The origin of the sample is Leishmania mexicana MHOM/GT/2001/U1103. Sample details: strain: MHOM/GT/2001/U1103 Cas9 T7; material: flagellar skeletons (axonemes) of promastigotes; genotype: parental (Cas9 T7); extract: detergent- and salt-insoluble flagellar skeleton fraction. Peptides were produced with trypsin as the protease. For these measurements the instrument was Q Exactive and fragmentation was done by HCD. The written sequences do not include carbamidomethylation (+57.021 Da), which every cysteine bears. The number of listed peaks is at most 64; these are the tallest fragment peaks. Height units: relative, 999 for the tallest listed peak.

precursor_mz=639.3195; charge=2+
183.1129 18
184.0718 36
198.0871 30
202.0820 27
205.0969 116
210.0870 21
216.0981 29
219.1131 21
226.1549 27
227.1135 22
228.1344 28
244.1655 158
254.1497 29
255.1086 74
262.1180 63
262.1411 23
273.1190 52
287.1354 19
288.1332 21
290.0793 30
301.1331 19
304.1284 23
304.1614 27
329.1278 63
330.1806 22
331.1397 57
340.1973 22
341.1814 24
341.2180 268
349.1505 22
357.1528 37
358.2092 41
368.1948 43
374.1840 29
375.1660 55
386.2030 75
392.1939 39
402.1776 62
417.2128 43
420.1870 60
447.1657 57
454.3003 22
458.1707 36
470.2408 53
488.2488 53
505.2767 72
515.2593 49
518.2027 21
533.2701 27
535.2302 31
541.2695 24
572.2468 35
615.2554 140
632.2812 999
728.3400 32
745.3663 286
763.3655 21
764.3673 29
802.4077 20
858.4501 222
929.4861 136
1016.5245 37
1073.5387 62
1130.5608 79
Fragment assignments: 304.1614 y2, 535.2302 y4, 632.2812 y5, 745.3663 y6, 858.4501 y7, 929.4861 y8, 1016.5245 y9, 1073.5387 y10, 1130.5608 y11, 205.0969 b2, 262.1180 b3, 349.1505 b4, 420.1870 b5, 533.2701 b6, 287.1354 y2-NH3, 447.1657 y3-NH3, 518.2027 y4-NH3, 615.2554 y5-NH3, 728.3400 y6-NH3, 331.1397 b4-H2O, 402.1776 b5-H2O, 515.2593 b6-H2O, 392.1939 a5, 505.2767 a6, 184.0718 internal GGS-H2O, 198.0871 internal GSA-H2O, 202.0820 internal GGS, 216.0981 internal GSA, 273.1190 internal GGSA, 290.0793 internal CE, 329.1278 internal PAC, 458.1707 internal PACE
Leading candidate: FGGSALIPACER
Assignment confidence: very strong, 99%
Modified residues: only the fixed ones